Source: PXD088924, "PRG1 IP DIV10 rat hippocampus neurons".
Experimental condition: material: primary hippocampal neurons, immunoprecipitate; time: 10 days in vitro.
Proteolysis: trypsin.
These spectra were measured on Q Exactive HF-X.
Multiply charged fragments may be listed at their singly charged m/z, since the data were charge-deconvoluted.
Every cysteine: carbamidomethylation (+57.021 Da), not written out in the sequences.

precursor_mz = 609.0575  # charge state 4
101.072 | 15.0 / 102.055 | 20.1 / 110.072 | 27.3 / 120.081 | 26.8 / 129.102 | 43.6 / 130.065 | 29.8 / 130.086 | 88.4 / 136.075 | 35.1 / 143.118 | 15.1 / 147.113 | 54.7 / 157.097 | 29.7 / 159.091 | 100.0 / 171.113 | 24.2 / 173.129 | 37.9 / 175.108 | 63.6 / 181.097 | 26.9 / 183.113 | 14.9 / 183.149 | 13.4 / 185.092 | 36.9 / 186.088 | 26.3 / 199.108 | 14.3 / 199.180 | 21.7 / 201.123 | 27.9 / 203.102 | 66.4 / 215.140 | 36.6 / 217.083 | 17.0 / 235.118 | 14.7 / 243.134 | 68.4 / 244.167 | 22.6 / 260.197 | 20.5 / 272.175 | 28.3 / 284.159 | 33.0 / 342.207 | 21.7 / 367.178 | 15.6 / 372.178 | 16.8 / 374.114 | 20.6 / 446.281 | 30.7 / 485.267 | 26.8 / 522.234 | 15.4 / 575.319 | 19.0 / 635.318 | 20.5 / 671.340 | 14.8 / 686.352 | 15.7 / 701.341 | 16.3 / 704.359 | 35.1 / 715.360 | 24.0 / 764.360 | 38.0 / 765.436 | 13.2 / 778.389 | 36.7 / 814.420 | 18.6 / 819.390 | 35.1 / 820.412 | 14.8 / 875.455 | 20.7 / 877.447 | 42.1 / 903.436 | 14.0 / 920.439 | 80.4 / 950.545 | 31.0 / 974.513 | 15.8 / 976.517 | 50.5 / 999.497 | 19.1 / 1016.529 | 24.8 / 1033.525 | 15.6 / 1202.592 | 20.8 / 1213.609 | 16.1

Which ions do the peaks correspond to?
imm(E) = 102.055, imm(H) = 110.072, y1-H2O = 129.102, y1-NH3 = 130.086, y1 = 147.113, imm(W) = 159.091, int PT-CO = 171.113, int TV-CO = 173.129, a2 = 175.108, int PT-H2O = 181.097, int TV-H2O = 183.113, b2-H2O = 185.092, int PT = 199.108, int TV = 201.123, b2 = 203.102, int TL = 215.140, int TD = 217.083, int PH = 235.118, y2 = 260.197, b3-H2O = 284.159, int PHH = 372.178, y3 = 446.281, int PHHI = 485.267, y4 = 575.319, int PHHIW = 671.340, y5-H2O = 686.352, y5 = 704.359, y6 = 819.390, b8 = 903.436, y7 = 920.439, b9 = 1016.529, y8 = 1033.525, b10 = 1202.592, y10-H2O = 1213.609

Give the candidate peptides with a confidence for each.
TTVTEPHHIWPTLTDEEWIK [99%]